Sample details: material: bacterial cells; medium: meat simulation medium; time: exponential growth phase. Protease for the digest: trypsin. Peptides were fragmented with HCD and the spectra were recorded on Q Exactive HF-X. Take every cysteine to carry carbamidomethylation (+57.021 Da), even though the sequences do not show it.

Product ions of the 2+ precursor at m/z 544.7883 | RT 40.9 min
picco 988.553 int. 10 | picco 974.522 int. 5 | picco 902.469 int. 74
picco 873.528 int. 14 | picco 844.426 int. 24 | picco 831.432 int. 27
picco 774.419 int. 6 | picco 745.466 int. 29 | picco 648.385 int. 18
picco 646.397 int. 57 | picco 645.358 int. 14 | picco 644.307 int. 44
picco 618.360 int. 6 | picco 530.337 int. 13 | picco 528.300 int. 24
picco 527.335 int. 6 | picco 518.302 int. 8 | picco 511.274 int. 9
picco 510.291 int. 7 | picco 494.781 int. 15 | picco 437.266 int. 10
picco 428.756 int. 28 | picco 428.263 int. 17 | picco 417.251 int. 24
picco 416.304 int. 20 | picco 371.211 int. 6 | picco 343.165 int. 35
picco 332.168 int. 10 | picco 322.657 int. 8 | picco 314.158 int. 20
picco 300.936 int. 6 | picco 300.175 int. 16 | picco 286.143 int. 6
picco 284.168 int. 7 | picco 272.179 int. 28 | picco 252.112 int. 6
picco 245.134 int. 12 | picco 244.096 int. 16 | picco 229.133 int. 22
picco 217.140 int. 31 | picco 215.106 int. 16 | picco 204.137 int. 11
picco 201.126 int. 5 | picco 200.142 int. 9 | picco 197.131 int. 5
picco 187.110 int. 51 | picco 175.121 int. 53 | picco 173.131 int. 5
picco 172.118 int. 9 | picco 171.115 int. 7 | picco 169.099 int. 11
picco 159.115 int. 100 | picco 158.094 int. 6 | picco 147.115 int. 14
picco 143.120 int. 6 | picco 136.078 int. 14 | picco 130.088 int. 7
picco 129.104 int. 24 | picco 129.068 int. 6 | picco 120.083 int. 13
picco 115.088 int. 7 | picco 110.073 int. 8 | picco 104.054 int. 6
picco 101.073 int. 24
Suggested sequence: SVAGEDILER (almost certain)
Mods: none
Theoretical neutral mass: 1087.5510 Da
Precursor mass error: +10.2 ppm
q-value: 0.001
From protein: Transporter substrate-binding domain-containing protein (RAK27_00100, A0AAW9JKJ9)
Organism: Carnobacterium maltaromaticum
Order not fixed by the main ion series: S1-V2, G4-D6, L8-E9
Marked peaks:
picco 988.553 int. 10 <n/a> | picco 974.522 int. 5 <n/a> | picco 902.469 int. 74 <y8+>
picco 873.528 int. 14 <n/a> | picco 844.426 int. 24 <n/a> | picco 831.432 int. 27 <y7+>
picco 774.419 int. 6 <n/a> | picco 745.466 int. 29 <n/a> | picco 648.385 int. 18 <n/a>
picco 646.397 int. 57 <n/a> | picco 645.358 int. 14 <n/a> | picco 644.307 int. 44 <n/a>
picco 618.360 int. 6 <n/a> | picco 530.337 int. 13 <y4+> | picco 528.300 int. 24 <n/a>
picco 527.335 int. 6 <n/a> | picco 518.302 int. 8 <n/a> | picco 511.274 int. 9 <n/a>
picco 510.291 int. 7 <n/a> | picco 494.781 int. 15 <n/a> | picco 437.266 int. 10 <n/a>
picco 428.756 int. 28 <n/a> | picco 428.263 int. 17 <n/a> | picco 417.251 int. 24 <y3+>
picco 416.304 int. 20 <n/a> | picco 371.211 int. 6 <n/a> | picco 343.165 int. 35 <n/a>
picco 332.168 int. 10 <n/a> | picco 322.657 int. 8 <n/a> | picco 314.158 int. 20 <n/a>
picco 300.936 int. 6 <n/a> | picco 300.175 int. 16 <n/a> | picco 286.143 int. 6 <n/a>
picco 284.168 int. 7 <n/a> | picco 272.179 int. 28 <n/a> | picco 252.112 int. 6 <n/a>
picco 245.134 int. 12 <n/a> | picco 244.096 int. 16 <n/a> | picco 229.133 int. 22 <n/a>
picco 217.140 int. 31 <n/a> | picco 215.106 int. 16 <n/a> | picco 204.137 int. 11 <n/a>
picco 201.126 int. 5 <n/a> | picco 200.142 int. 9 <n/a> | picco 197.131 int. 5 <n/a>
picco 187.110 int. 51 <b2+> | picco 175.121 int. 53 <y1+> | picco 173.131 int. 5 <n/a>
picco 172.118 int. 9 <n/a> | picco 171.115 int. 7 <n/a> | picco 169.099 int. 11 <b2-H2O+>
picco 159.115 int. 100 <a2+> | picco 158.094 int. 6 <y1-NH3+> | picco 147.115 int. 14 <n/a>
picco 143.120 int. 6 <n/a> | picco 136.078 int. 14 <n/a> | picco 130.088 int. 7 <n/a>
picco 129.104 int. 24 <n/a> | picco 129.068 int. 6 <n/a> | picco 120.083 int. 13 <n/a>
picco 115.088 int. 7 <n/a> | picco 110.073 int. 8 <n/a> | picco 104.054 int. 6 <n/a>
picco 101.073 int. 24 <n/a>